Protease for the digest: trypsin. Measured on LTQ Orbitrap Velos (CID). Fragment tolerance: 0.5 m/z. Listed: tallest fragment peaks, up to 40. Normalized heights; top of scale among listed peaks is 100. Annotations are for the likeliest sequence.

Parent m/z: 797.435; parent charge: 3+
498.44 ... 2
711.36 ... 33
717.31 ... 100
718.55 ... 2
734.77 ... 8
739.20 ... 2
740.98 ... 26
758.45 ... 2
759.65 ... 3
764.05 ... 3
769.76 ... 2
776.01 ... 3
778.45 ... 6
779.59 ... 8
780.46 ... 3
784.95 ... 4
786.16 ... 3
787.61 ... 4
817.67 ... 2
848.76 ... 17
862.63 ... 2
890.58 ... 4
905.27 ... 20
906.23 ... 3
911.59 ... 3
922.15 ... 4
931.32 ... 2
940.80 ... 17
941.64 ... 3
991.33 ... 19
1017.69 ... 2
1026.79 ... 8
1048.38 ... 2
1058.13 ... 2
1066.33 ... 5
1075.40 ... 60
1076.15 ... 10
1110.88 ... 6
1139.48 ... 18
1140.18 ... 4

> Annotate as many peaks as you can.
- 498.44: y5
- 848.76: y17++
- 905.27: y18++ +I
- 940.80: y19++ +A
- 991.33: y20++ +T
- 1026.79: y21++ +A
- 1075.40: y22++ +P
- 717.31: y22+++
- 1110.88: y23++ +A
- 1139.48: y24++ +G
- 890.58: b19++
- 740.98: b16++ or y23+++

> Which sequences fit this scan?
1. IGAPATAIIDTAGAEKADLIVVGSH [confident]

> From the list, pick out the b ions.
b19.

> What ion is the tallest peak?
m/z 717.31 is due to y22+++, that is, the last 22 residues (PATAIIDTAGAEKADLIVVGSH), charge 3+.

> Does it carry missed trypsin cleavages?
n = 1; after K16.